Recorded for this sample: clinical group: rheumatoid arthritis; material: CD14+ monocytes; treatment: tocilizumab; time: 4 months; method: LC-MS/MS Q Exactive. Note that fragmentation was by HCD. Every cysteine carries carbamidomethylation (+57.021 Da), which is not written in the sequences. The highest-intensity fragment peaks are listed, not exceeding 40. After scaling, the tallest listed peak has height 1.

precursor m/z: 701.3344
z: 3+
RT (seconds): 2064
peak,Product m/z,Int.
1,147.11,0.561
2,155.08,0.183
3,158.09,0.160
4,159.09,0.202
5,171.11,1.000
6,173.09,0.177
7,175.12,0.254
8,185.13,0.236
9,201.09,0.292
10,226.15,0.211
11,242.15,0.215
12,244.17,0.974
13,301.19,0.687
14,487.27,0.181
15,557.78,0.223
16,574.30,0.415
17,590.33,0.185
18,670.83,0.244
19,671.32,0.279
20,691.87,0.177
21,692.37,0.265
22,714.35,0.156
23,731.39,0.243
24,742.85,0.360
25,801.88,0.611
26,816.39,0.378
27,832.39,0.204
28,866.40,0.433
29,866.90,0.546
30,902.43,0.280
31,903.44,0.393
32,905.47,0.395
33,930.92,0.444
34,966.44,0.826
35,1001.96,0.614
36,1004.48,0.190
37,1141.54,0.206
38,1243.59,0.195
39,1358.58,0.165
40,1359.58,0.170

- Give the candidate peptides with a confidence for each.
  VAAEEGEREQNSLDSWGPK
Probability: 90%

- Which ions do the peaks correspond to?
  {"147.11": "y1", "244.17": "y2", "301.19": "y3", "487.27": "y4", "574.30": "y5", "801.88": "y14++", "866.40": "y15++", "930.92": "y16++", "966.44": "y17++", "1001.96": "y18++", "171.11": "b2", "242.15": "b3", "226.15": "y2-H2O", "155.08": "int GP", "173.09": "int AE-CO", "201.09": "int AE", "159.09": "imm W", "866.90": "y15++ isotope"}

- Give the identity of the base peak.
  Assignment for m/z 171.11: b2, i.e. the first 2 residues (VA), charge 1+.

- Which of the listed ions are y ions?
  y1, y2, y3, y4, y5, y14, y15, y16, y17 and y18.

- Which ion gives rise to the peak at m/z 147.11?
  m/z 147.11 is identified as y1, representing the last residue (K), charge 1+.